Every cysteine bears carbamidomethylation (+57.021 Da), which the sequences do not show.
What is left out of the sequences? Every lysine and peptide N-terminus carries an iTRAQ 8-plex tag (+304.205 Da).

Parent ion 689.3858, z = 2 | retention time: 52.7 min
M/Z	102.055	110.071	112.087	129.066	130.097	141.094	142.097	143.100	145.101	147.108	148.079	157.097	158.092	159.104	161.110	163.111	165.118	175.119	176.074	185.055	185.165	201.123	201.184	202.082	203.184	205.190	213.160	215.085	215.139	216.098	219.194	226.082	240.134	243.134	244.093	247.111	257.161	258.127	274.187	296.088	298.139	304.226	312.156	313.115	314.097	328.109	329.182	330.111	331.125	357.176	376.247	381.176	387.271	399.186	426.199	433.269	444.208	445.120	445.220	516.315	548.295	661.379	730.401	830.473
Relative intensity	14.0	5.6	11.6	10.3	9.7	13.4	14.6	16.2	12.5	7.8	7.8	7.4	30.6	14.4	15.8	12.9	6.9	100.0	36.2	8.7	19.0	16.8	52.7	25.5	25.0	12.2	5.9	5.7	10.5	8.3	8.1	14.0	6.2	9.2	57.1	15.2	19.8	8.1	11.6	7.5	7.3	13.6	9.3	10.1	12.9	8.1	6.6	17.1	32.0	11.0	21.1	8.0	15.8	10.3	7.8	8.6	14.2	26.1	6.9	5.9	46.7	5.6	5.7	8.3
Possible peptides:
#1 AGDLSNELVR - 99%
Formula: C51[13C]7H100N17[15N]O20; Share of listed intensity explained: 37%; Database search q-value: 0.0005; Protein match: Tensin 3 (Tns3, A0A8I6A502); Position in protein: 1376-1385; Measured neutral mass: 1376.757 Da; Residues whose order the peaks leave open: S5-N6
Peaks accounted for:
  175.119 y1+
  274.187 y2+
  387.271 y3+
  516.315 y4+
  830.473 y7+
  376.247 b1+
  433.269 b2+
  548.295 b3+
  661.379 b4+
  158.092 y1-NH3+
  257.161 y2-NH3+
  730.401 b5-H2O+
  313.115 internal SNE-H2O
  331.125 internal SNE
  357.176 internal NEL
  444.208 internal LSNE
  102.055 Imm-E
  112.087 Imm-R-NH3

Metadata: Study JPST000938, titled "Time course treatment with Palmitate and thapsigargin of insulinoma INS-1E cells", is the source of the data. Sampled organism(s): Rattus rattus. Sample conditions: material: INS-1E insulinoma cells; strain: INS-1E. Digestion of the proteins employed trypsin. Instrument: LTQ Orbitrap Velos (fragmentation by HCD).